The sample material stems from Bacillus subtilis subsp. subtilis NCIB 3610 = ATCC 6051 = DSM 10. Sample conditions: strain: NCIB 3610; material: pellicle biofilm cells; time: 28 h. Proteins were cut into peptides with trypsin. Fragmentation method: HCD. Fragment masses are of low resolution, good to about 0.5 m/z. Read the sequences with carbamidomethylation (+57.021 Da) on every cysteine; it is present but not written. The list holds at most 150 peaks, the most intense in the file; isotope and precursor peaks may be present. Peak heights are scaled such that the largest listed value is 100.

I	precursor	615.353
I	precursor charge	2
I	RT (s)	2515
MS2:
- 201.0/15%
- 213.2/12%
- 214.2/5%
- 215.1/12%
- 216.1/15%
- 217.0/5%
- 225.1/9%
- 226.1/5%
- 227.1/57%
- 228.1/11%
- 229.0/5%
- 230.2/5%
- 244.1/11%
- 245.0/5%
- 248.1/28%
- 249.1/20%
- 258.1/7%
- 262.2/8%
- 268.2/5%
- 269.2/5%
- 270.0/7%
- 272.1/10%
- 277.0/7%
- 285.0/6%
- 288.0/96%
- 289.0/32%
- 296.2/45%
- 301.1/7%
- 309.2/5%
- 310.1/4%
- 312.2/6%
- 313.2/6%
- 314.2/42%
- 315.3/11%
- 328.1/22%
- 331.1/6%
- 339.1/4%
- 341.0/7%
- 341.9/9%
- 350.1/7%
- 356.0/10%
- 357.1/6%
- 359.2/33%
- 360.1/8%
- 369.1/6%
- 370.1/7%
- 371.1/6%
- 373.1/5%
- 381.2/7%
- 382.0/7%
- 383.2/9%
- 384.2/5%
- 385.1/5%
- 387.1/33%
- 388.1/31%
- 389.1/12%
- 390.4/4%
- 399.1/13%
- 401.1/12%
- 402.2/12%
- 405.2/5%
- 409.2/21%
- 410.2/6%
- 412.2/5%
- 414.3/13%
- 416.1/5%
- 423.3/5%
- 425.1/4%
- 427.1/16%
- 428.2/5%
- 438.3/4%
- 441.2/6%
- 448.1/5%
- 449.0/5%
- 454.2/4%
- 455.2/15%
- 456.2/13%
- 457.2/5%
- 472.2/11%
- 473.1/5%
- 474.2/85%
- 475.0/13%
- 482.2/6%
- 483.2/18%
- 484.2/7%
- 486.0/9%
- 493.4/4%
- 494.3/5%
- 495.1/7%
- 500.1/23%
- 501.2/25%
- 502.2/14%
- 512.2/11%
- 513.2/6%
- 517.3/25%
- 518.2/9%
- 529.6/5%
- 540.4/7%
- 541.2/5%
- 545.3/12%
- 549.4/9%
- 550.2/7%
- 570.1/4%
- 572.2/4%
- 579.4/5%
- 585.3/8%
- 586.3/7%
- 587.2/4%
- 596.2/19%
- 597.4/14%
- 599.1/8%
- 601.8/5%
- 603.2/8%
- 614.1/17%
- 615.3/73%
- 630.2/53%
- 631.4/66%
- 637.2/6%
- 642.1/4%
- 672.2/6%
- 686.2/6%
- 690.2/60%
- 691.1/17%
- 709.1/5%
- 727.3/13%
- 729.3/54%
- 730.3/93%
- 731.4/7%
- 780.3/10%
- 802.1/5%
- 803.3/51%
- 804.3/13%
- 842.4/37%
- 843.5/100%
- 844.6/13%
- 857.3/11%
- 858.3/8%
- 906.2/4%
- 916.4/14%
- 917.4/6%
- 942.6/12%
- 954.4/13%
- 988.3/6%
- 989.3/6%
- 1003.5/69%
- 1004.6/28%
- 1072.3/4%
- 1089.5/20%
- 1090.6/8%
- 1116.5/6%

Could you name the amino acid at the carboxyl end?
Lysine [K].

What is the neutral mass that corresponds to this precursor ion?
From (m/z − 1.00728) × 2 we get 1228.691 Da.

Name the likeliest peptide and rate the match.
1. LLSLISEPETK | 0.99

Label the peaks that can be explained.
227.1 [b2] | 248.1 [y2] | 296.2 [b3-H2O] | 314.2 [b3] | 402.2 [y7++] | 409.2 [b4-H2O] | 410.2 [b4-H2O isotope] | 427.1 [b4] | 428.2 [b4 isotope] | 474.2 [y4] | 475.0 [y4 isotope] | 540.4 [b5] | 585.3 [y5-H2O] | 603.2 [y5] | 672.2 [y6-H2O] | 690.2 [y6] | 691.1 [y6 isotope] | 803.3 [y7] | 804.3 [y7 isotope] | 916.4 [y8] | 917.4 [y8 isotope] | 1003.5 [y9] | 1004.6 [y9 isotope] | 1116.5 [y10]